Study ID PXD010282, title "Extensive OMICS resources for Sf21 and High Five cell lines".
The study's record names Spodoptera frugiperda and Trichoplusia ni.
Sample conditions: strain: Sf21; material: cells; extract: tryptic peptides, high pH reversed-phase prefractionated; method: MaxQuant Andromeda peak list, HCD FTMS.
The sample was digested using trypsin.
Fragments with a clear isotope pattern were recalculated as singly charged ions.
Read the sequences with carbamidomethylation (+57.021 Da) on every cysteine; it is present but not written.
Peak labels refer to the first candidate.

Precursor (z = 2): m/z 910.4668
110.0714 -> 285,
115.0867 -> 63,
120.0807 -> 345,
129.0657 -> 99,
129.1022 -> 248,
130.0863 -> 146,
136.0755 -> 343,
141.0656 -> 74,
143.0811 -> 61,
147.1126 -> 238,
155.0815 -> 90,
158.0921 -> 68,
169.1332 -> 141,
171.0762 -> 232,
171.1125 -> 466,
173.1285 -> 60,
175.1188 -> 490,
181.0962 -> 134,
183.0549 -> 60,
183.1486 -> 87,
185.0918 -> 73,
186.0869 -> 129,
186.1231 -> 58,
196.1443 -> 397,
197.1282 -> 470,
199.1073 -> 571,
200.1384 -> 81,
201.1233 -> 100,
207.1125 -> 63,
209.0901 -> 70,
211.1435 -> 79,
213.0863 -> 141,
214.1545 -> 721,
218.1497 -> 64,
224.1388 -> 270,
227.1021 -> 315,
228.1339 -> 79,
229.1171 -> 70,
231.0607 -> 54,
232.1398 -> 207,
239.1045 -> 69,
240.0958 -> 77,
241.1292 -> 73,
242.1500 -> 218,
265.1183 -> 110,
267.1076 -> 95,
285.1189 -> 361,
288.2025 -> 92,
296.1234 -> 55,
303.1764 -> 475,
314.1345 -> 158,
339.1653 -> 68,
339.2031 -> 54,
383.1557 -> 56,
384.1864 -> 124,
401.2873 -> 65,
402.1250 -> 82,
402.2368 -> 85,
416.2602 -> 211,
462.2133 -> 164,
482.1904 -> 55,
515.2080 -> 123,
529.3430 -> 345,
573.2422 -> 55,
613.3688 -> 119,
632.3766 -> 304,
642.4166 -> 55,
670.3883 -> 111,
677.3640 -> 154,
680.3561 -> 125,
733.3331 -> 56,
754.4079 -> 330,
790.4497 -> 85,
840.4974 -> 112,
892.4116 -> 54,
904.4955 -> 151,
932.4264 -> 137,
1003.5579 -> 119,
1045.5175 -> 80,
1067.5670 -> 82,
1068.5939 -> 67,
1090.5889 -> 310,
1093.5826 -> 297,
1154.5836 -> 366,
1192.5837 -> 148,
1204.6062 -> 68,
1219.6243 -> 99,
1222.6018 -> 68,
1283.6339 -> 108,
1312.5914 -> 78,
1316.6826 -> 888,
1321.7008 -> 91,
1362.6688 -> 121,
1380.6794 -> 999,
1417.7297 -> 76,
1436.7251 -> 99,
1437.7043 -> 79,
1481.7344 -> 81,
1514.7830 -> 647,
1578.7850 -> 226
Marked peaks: 136.0755 (Y immonium); 158.0921 (y1-17); 175.1188 (y1); 214.1545 (a2); 224.1388 (b2-18); 242.1500 (b2); 288.2025 (y2); 296.1234 (int. PES-18); 314.1345 (int. PES); 339.2031 (b3); 401.2873 (y3); 613.3688 (y5-64); 677.3640 (y5); 790.4497 (y6); 840.4974 (y7-64); 904.4955 (y7); 1003.5579 (y8-64); 1067.5670 (y8); 1090.5889 (y9-64); 1154.5836 (y9); 1219.6243 (y10-64); 1283.6339 (y10); 1316.6826 (y11-64); 1362.6688 (y11-18); 1380.6794 (y11); 1417.7297 (y12-64); 1481.7344 (y12); 1514.7830 (y13-64); 1578.7850 (y13)
Sequence: QLPTPESYNIM[+15.9949]EIIR [very strong, 99%]
Modified residues: oxidation on M11
Elemental formula: C80H130N20O26S
Theoretical neutral mass: 1818.9186 Da
Precursor mass error: +0.3 ppm
Matched intensity: 40%
Backbone bonds with an ion: 12 of 14
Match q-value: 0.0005
Measured neutral mass: 1818.919 Da